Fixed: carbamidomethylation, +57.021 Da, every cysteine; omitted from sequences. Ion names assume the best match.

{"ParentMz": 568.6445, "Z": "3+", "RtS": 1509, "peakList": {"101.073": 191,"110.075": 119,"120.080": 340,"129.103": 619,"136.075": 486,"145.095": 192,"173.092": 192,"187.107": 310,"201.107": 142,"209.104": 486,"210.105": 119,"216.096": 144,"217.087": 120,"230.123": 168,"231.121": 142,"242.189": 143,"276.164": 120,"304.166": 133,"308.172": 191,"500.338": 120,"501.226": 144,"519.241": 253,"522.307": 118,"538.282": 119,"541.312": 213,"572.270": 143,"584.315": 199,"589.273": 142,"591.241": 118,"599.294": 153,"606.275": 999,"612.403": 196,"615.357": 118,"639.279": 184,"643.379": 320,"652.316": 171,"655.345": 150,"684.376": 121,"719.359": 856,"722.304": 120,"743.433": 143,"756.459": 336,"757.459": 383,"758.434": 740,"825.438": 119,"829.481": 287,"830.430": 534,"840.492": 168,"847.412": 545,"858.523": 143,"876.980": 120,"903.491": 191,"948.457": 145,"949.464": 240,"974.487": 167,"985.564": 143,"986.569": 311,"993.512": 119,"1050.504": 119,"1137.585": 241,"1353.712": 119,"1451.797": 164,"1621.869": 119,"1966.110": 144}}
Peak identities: 129.103 [y1-H2O]; 242.189 [b2]; 501.226 [y4-H2O]; 519.241 [y4]; 541.312 [b11-NH3^2]; 606.275 [y5]; 643.379 [b7]; 719.359 [y6]; 756.459 [b8]; 840.492 [b9-NH3]; 847.412 [y7]; 948.457 [y8]; 985.564 [b10]
Peptide matches:
  LKASVSGLTQISENEK [90%]
Mods: none; Chemical formula: C72H126N20O27; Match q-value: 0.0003; Source protein: UTP--glucose-1-phosphate uridylyltransferase (E5676_scaffold451G001650, A0A5D3BPF1); Precursor neutral mass: 1702.912 Da; Order taken from the database: L1-K2, A3-G7, E13-K16

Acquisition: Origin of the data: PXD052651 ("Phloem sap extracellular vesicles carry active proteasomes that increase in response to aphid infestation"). The analysed material came from Cucumis melo var. momordica. enzyme=trypsin. MS used: TripleTOF 5600.